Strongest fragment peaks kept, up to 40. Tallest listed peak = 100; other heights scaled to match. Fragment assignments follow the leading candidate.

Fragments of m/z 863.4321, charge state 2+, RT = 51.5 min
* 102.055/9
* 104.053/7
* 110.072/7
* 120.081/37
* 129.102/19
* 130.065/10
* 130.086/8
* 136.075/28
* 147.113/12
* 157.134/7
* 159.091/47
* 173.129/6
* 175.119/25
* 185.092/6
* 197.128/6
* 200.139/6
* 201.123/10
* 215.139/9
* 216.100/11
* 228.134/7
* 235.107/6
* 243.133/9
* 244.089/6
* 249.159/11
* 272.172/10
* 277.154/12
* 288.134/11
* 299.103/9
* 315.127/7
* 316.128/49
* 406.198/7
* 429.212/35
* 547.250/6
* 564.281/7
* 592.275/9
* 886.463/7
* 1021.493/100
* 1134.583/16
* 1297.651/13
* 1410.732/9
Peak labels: 175.119 (y1) | 1021.493 (y9) | 1134.583 (y10) | 1297.651 (y11) | 1410.732 (y12) | 316.128 (b2) | 429.212 (b3) | 592.275 (b4) | 288.134 (a2) | 564.281 (a4) | 185.092 (int(PS)) | 215.139 (int(EL-CO)) | 235.107 (int(AY)) | 243.133 (int(EL)) | 249.159 (int(LY-CO)) | 277.154 (int(LY)) | 406.198 (int(ELY)) | 102.055 (imm(E)) | 136.075 (imm(Y)) | 159.091 (imm(W))
Rank 1: WELYIPSELAYGER
How sure: strong
Modifications: none
Intensity explained: 68%
Cleavages seen: 5 of 13
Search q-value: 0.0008
Neutral mass: 1724.850 Da

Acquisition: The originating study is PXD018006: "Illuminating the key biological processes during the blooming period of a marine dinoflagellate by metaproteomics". The sample under study is from Prorocentrum donghaiense. The sample: material: cells (field phytoplankton); setting: coastal sea, dinoflagellate bloom area; extract: tryptic peptides, high-pH reversed-phase fraction. Protease for the digest: trypsin. The peptide ions were fragmented by HCD; the mass spectrometer was Q Exactive HF.